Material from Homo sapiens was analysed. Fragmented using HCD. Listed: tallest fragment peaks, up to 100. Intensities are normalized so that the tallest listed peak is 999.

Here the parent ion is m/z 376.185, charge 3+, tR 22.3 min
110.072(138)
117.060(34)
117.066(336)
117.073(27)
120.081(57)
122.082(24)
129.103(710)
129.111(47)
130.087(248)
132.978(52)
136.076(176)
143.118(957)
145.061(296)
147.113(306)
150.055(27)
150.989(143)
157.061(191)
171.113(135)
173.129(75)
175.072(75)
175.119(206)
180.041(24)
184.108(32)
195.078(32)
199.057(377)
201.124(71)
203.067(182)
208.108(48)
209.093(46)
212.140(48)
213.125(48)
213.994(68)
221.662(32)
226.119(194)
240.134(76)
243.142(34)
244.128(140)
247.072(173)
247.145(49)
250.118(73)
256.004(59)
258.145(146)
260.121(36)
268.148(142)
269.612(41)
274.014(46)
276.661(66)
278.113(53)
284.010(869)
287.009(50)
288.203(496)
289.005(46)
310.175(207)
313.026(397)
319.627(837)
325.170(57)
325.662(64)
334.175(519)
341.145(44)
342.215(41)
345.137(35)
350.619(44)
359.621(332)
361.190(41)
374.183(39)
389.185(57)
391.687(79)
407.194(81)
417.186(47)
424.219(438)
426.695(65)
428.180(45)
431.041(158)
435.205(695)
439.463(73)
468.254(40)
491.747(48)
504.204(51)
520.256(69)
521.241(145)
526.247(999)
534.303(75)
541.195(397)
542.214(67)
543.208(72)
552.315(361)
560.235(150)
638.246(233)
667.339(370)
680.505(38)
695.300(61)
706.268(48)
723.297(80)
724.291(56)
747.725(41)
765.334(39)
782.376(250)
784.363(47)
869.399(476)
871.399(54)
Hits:
1. SGLSDDKNYK [almost certain, 99%]
Mods: none | Elemental formula: C47H75N13O19 | Calculated monoisotopic mass: 1125.5302 Da | Intensity explained: 38% | Cleavages seen: 9 of 9 | Protein match: BAG family molecular chaperone regulator 5 (BAG5, Q9UL15) | Location: 31-40 | Protein's organism: Homo sapiens | Precursor neutral mass: 1125.533 Da | Order not fixed by the main ion series: none
Marked peaks: 147.11: y1 +K | 310.18: y2 +Y | 424.22: y3 +N | 552.32: y4 +K | 276.66: y4 2+ | 667.34: y5 +D | 334.18: y5 2+ | 782.38: y6 +D | 391.69: y6 2+ | 869.40: y7 +S | 435.21: y7 2+ | 491.75: y8 2+ +L | 520.26: y9 2+ +G | 145.06: b2 +SG | 258.15: b3 +L | 129.10: y1-H2O | 130.09: y1-NH3 | 407.19: y3-NH3 | 534.30: y4-H2O | 268.15: y4-NH3 2+ | 325.17: y5-H2O 2+ | 325.66: y5-NH3 2+ | 426.70: y7-NH3 2+ | 240.13: b3-H2O | 117.07: a2 | 136.08: Y immonium